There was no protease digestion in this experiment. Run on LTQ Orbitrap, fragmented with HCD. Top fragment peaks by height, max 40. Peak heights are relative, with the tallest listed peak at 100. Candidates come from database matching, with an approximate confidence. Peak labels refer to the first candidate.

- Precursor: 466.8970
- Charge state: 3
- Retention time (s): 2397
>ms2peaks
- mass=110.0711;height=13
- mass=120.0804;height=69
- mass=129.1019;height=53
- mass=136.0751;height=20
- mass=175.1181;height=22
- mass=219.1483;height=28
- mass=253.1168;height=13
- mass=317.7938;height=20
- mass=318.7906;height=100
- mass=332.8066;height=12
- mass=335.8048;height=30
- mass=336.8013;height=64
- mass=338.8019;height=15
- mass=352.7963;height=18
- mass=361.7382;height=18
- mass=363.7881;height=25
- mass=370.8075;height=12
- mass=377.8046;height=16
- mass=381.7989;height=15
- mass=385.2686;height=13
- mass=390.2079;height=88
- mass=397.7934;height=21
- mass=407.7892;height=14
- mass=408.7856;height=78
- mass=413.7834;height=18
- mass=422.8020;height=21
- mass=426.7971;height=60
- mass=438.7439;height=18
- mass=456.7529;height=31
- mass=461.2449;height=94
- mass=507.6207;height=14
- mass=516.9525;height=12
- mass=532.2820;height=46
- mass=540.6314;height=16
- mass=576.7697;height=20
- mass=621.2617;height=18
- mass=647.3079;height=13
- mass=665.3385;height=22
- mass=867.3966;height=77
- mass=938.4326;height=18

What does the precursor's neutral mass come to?
Neutral mass = 3 × (m/z − 1.00728) = 1397.669 Da.

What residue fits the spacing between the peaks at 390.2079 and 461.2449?
Spacing 71.0370 -> alanine (A), residue mass 71.0371.

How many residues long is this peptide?
12 amino acid residues.

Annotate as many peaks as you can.
175.1181: y1 +R
390.2079: y3 +SQ
461.2449: y4 +A
532.2820: y5 +A
647.3079: y6 +D
576.7697: y10^2
665.3385: b5
867.3966: b7 +SD
938.4326: b8 +A
219.1483: a2
120.0804: F immonium

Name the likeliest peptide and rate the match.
{"FVRFDSDAASQR": "99%"}

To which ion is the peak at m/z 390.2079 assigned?
Peak at m/z 390.2079, assigned y3: the last 3 residues (SQR), charge 1+.

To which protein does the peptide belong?
HLA class I histocompatibility antigen, A alpha chain (HLA-A, P04439), residues 57 to 68.

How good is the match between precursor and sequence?
A theoretical m/z of 466.8969 puts the error at +0.3 ppm.

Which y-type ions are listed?
y1, y3, y4, y5, y6 and y10.